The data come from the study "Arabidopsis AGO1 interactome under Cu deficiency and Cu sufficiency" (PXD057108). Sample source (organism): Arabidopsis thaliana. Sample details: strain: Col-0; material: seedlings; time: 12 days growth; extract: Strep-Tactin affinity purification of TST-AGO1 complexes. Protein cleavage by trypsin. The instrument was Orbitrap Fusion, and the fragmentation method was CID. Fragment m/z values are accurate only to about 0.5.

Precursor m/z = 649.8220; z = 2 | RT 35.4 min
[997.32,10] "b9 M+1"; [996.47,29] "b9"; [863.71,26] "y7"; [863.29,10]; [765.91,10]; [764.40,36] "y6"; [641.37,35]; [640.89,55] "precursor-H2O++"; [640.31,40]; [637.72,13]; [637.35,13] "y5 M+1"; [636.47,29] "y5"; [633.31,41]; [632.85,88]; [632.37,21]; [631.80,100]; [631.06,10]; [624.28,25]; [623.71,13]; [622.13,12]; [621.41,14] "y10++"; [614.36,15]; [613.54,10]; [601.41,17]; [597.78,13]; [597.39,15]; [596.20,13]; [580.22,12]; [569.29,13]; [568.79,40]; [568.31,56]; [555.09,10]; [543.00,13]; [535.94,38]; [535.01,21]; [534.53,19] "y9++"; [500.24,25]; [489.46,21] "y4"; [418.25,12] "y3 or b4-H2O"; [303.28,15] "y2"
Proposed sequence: GC(pam)GFVQFADRK - 0.90
Calculated monoisotopic mass: 1297.6237 Da; Error: +4.4 ppm; Neutral mass: 1297.629 Da; Stretches of unproven order: G3-F4, A8-D9, R10-K11